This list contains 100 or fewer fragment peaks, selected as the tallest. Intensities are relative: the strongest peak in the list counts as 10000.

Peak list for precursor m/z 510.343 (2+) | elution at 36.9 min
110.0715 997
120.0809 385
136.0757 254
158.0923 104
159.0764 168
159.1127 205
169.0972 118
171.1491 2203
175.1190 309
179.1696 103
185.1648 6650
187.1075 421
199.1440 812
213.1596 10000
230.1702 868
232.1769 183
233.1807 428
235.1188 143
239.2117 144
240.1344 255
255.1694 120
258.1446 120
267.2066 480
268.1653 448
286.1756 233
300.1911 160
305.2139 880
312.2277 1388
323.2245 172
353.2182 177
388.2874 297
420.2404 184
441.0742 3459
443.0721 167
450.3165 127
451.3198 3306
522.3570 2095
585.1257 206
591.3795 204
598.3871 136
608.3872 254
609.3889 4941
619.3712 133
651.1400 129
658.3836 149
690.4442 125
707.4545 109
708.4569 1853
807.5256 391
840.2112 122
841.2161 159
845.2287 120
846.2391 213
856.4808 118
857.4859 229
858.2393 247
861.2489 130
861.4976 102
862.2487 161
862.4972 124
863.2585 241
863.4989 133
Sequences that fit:
1) VLVVSAK[+304.2071]: 98%
Elemental formula: C41[13C]7H87N9[15N]2O12; Calculated monoisotopic mass: 1018.6711 Da; Share of listed intensity explained: 75%; Bond coverage: 5 of 6; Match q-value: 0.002; Precursor neutral mass: 1018.671 Da; Order not fixed by the main ion series: V1-L2
Marked peaks: 213.1596 (b2) | 185.1648 (a2) | 609.3889 (y3) | 451.3198 (y1) | 171.1491 (internal VV-CO) | 522.3570 (y2) | 708.4569 (y4) | 312.2277 (b3) | 305.2139 (whole tag) | 199.1440 (internal VV) | 268.1653 (internal VVS-H2O) | 187.1075 (internal VS) | 807.5256 (y5) | 240.1344 (internal VSA-H2O) | 286.1756 (internal VVS) | 159.1127 (internal VS-CO) | 591.3795 (y3-H2O) | 159.0764 (internal SA) | 690.4442 (y4-H2O) | 258.1446 (internal VSA) | 169.0972 (internal VS-H2O)

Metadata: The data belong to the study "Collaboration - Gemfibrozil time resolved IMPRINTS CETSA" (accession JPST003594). This one is from Homo sapiens. The sample: strain: PC3; fraction: 12. Proteolysis was carried out with trypsin. Data were collected with HCD fragmentation on Q Exactive.